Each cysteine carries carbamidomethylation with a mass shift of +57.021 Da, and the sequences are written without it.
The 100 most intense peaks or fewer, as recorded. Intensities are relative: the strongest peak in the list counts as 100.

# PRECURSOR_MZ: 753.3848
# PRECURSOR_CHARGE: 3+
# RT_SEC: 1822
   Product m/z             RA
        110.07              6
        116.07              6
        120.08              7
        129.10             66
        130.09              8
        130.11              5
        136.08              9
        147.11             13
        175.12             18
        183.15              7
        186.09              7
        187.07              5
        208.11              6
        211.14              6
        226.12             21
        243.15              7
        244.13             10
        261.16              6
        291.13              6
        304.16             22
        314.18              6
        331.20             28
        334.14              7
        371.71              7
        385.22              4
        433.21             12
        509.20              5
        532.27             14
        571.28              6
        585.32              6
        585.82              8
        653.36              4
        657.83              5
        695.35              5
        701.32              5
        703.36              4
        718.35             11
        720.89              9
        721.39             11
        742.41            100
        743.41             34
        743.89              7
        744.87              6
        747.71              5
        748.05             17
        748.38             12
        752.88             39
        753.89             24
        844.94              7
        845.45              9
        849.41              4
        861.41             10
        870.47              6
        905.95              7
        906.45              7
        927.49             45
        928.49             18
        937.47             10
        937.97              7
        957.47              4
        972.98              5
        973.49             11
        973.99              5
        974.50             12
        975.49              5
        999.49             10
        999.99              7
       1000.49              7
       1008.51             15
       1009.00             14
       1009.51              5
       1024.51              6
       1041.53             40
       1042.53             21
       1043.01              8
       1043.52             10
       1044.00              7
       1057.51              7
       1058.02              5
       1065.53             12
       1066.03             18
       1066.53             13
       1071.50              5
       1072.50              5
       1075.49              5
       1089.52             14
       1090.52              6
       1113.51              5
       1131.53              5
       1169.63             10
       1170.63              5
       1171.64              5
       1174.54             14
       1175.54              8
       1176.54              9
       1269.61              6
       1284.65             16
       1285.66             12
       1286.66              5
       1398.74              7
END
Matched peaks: 175.12 [y1]; 304.16 [y2]; 433.21 [y3]; 532.27 [y4]; 742.41 [y6]; 371.71 [y6²⁺]; 870.47 [y7]; 927.49 [y8]; 1041.53 [y9]; 1169.63 [y10]; 585.32 [y10²⁺]; 1284.65 [y11]; 937.47 [y16²⁺]; 972.98 [y17²⁺]; 1008.51 [y18²⁺]; 1065.53 [y19²⁺]; 243.15 [b2]; 314.18 [b3]; 385.22 [b4]; 571.28 [b6]; 718.35 [b7]; 861.41 [b8]; 974.50 [b9]; 1089.52 [b10]; 1024.51 [y9-NH3]; 226.12 [b2-NH3]; 701.32 [b7-NH3]; 957.47 [b9-NH3]; 1072.50 [b10-NH3]; 747.71 [prec-NH3³⁺]; 183.15 [internal PI-CO]; 186.09 [internal NA]; 187.07 [internal GE]; 211.14 [internal PI]; 244.13 [internal DK]; 291.13 [internal FE(me)]; 334.14 [internal GEF]; 120.08 [Imm-F]; 585.82 [y10²⁺ 13C]; 743.41 [y6 13C]; 928.49 [y8 13C]; 937.97 [y16²⁺ 13C]; 973.49 [y17²⁺ 13C]; 973.99 [y17²⁺ 13C2]; 1009.00 [y18²⁺ 13C]; 1009.51 [y18²⁺ 13C2]; 1042.53 [y9 13C]; 1066.03 [y19²⁺ 13C]; 1066.53 [y19²⁺ 13C2]; 1090.52 [b10 13C]; 1170.63 [y10 13C]; 1171.64 [y10 13C2]; 1285.66 [y11 13C]; 1286.66 [y11 13C2]
Peptide: KNAAGEFE(me)LDKNGQPIVEER - good
Elemental formula: C97H156N28O34
Monoisotopic mass: 2257.1339 Da
Error: -0.6 ppm
Intensity explained: 60%
Bond coverage: 17 of 19
Observed mass: 2257.133 Da
Order not shown by the fragments: G5-E6, P15-I16

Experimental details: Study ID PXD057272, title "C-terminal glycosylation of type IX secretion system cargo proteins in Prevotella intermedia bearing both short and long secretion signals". Sample species: Prevotella intermedia ATCC 25611 = DSM 20706. Experimental condition: strain: ATCC 25611; medium: brain-heart infusion and tryptic soy broth with hemin, vitamin K and cysteine; time: 24 h growth. The digestion used trypsin. Recorded on Orbitrap Fusion Lumos.